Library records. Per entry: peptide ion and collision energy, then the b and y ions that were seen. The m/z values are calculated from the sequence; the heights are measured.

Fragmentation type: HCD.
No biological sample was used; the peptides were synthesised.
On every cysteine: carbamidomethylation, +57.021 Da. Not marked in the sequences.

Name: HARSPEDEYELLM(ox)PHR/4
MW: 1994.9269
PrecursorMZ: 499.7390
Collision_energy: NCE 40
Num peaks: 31
137.082 40 y3^3
156.593 13 y2^2
175.119 551 y1
183.106 12 b3^2
205.119 102 y3^2
209.103 76 b2
226.622 17 b4^2
275.148 7 b5^2
278.637 32 y4^2
312.178 195 y2
339.670 62 b6^2
365.204 32 b3
397.183 529 b7^2
409.231 999 y3
440.208 4 y10^3
452.236 23 b4
461.704 918 b8^2
543.236 458 b9^2
556.266 177 y4
607.757 628 b10^2
664.299 62 b11^2
669.350 67 y5
678.332 39 b6
782.434 10 y6
793.359 142 b7
794.359 44 b13^2
894.423 29 y14^2
922.401 276 b8
1085.465 62 b9
1214.507 109 b10
1327.591 15 b11

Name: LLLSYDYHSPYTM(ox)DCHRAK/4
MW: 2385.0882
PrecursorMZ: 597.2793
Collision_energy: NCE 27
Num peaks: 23
147.113 32 y1
227.175 294 b2
336.174 63 y5^2
340.259 19 b3
467.205 13 y7^2
561.245 47 y13^3
599.261 19 y9^2
599.587 44 y14^3
647.787 97 y10^2
653.942 208 y15^3
671.341 17 y5
682.953 462 y16^3
691.303 162 y11^2
720.647 999 y17^3
747.335 17 b18^3
758.342 77 y18^3
759.832 159 y12^2
841.364 105 y13^2
898.878 116 y14^2
980.409 79 y15^2
1023.925 114 y16^2
1080.467 15 y17^2
1294.567 16 y10

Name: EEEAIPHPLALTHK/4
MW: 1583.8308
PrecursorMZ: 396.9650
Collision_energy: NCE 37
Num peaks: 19
142.589 17 y2^2
147.113 198 y1
193.113 45 y3^2
249.655 15 y4^2
259.092 105 b2
284.172 678 y2
285.174 123 y5^2
385.219 527 y3
388.135 49 b3
390.242 116 y7^2
458.772 65 y8^2
459.172 18 b4
498.303 207 y4
507.298 45 y9^2
569.341 303 y5
682.425 136 y6
779.477 999 y7
916.536 19 y8
1013.589 19 y9

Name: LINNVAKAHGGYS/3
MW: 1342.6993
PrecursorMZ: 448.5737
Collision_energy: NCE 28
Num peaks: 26
106.050 125 y1
227.175 123 b2
269.113 55 y2
326.135 4 y3
341.218 15 b3
360.177 7 y7^2
383.156 24 y4
395.696 19 y8^2
445.230 36 y9^2
455.261 28 b4
481.283 8 b9^2
502.251 104 y10^2
509.793 6 b10^2
520.215 44 y5
538.304 66 b11^2
554.330 18 b5
559.273 999 y11^2
591.252 64 y6
615.815 568 y12^2
619.836 20 b12^2
719.347 72 y7
790.384 229 y8
824.499 2 b8
889.453 80 y9
1003.496 34 y10
1117.538 7 y11

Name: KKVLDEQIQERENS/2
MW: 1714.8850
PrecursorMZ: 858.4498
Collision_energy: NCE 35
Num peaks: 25
220.093 34 y2
257.197 999 b2
349.135 26 y3
356.266 847 b3
469.350 406 b4
505.237 466 y4
584.377 462 b5
634.279 330 y5
684.386 89 b11^2
713.419 162 b6
748.907 106 b12^2
762.338 700 y6
794.402 570 y13^2
805.928 235 b13^2
841.478 205 b7
875.422 499 y7
954.562 158 b8
1003.480 511 y8
1082.620 51 b9
1132.523 914 y9
1211.663 37 b10
1247.550 890 y10
1360.634 831 y11
1459.702 434 y12
1587.797 24 y13

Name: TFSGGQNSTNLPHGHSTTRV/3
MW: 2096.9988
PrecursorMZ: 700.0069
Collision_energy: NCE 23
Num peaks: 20
249.123 231 b2
336.155 48 b3
393.177 16 b4
447.731 9 y8^2
450.198 12 b5
496.257 72 y9^2
552.799 23 y10^2
563.315 12 y5
578.257 11 b6
609.821 38 y11^2
660.344 67 y12^2
699.823 163 b14^2
703.860 130 y13^2
757.395 19 y7
760.882 198 y14^2
824.911 41 y15^2
853.422 125 y16^2
881.933 248 y17^2
925.449 999 y18^2
991.507 50 y9